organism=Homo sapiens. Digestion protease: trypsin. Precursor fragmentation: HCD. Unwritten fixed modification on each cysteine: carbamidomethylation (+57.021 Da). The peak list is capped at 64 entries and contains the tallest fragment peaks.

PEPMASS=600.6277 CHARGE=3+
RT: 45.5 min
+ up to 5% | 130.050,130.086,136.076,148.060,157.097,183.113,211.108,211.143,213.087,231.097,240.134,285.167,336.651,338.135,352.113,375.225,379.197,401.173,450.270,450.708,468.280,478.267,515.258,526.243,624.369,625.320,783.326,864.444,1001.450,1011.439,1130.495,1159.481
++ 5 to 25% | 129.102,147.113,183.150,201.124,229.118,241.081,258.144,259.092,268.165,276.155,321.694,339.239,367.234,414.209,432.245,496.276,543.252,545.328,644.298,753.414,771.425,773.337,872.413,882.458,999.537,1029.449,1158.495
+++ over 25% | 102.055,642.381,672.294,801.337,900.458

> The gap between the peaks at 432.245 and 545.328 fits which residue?
Difference 113.083, in line with leucine or isoleucine (L/I) (residue mass 113.084).

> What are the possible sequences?
RGAEEEEVEEPLGVEK
Estimated probability: 99%

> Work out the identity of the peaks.
- imm. E, 102.055
- y1-H2O, 129.102
- y1-NH3, 130.086
- y1, 147.113
- int GV, 157.097
- int PL-CO, 183.150
- int EV-CO, 201.124
- int EV-H2O, 211.108
- int PL, 211.143
- int EV, 229.118
- int EE-CO, 231.097
- int EE-H2O, 241.081
- y2-H2O, 258.144
- int EE, 259.092
- int PLG, 268.165
- y2, 276.155
- b3, 285.167
- y6++, 321.694
- b6++, 336.651
- int PLGV, 367.234
- y3, 375.225
- b7++, 401.173
- b4, 414.209
- y4, 432.245
- b8++, 450.708
- int PLGVE, 496.276
- a5, 515.258
- b5, 543.252
- y5, 545.328
- y6-H2O, 624.369
- y6, 642.381
- a6, 644.298
- b6, 672.294
- y7-H2O, 753.414
- y7, 771.425
- a7, 773.337
- b7-H2O, 783.326
- b7, 801.337
- y8-H2O, 882.458
- y9, 999.537
- a9, 1001.450
- b9-H2O, 1011.439
- b9, 1029.449
- a10, 1130.495
- b10, 1158.495

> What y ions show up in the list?
y1, y2, y3, y4, y5, y6, y7 and y9.